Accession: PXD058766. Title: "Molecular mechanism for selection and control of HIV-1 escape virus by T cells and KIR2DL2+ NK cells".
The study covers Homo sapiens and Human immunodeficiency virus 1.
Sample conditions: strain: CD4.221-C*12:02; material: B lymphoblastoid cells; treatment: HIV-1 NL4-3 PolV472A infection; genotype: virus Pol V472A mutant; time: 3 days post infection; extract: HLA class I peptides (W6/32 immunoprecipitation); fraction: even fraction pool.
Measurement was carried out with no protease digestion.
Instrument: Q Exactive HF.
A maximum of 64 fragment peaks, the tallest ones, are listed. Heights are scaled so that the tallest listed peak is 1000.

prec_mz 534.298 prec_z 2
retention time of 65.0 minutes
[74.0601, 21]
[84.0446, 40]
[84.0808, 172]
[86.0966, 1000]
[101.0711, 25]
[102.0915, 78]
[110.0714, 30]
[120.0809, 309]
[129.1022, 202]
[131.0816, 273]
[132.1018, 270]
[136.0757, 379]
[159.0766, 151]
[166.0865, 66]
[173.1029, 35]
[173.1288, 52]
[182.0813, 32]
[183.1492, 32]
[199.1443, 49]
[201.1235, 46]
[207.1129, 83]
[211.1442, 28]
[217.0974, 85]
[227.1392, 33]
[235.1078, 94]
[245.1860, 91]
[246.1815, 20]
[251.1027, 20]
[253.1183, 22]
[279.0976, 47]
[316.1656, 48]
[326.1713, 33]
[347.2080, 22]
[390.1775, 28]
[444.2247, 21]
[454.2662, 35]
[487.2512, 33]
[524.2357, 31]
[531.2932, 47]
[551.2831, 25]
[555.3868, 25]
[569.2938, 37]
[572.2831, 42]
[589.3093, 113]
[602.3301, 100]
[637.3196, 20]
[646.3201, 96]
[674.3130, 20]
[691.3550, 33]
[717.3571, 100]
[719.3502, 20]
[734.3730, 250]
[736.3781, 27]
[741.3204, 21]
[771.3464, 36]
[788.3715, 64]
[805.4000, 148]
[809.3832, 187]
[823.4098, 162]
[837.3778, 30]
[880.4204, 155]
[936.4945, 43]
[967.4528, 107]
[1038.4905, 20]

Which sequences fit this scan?
KAFNQFSIL (confident, 99%)

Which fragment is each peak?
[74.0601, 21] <?>
[84.0446, 40] <Q-NH3 immonium>
[84.0808, 172] <K-NH3 immonium>
[86.0966, 1000] <L/I immonium>
[101.0711, 25] <Q immonium>
[102.0915, 78] <?>
[110.0714, 30] <?>
[120.0809, 309] <F immonium>
[129.1022, 202] <?>
[131.0816, 273] <?>
[132.1018, 270] <y1>
[136.0757, 379] <?>
[159.0766, 151] <?>
[166.0865, 66] <?>
[173.1029, 35] <?>
[173.1288, 52] <?>
[182.0813, 32] <?>
[183.1492, 32] <?>
[199.1443, 49] <?>
[201.1235, 46] <?>
[207.1129, 83] <?>
[211.1442, 28] <?>
[217.0974, 85] <?>
[227.1392, 33] <?>
[235.1078, 94] <?>
[245.1860, 91] <y2>
[246.1815, 20] <?>
[251.1027, 20] <?>
[253.1183, 22] <?>
[279.0976, 47] <?>
[316.1656, 48] <?>
[326.1713, 33] <?>
[347.2080, 22] <b3>
[390.1775, 28] <internal-FNQ>
[444.2247, 21] <b4-NH3>
[454.2662, 35] <?>
[487.2512, 33] <?>
[524.2357, 31] <?>
[531.2932, 47] <?>
[551.2831, 25] <?>
[555.3868, 25] <?>
[569.2938, 37] <?>
[572.2831, 42] <b5-NH3>
[589.3093, 113] <b5>
[602.3301, 100] <?>
[637.3196, 20] <?>
[646.3201, 96] <?>
[674.3130, 20] <?>
[691.3550, 33] <?>
[717.3571, 100] <?>
[719.3502, 20] <b6-NH3>
[734.3730, 250] <?>
[736.3781, 27] <b6>
[741.3204, 21] <?>
[771.3464, 36] <?>
[788.3715, 64] <?>
[805.4000, 148] <b7-H2O>
[809.3832, 187] <?>
[823.4098, 162] <b7>
[837.3778, 30] <?>
[880.4204, 155] <?>
[936.4945, 43] <b8>
[967.4528, 107] <?>
[1038.4905, 20] <?>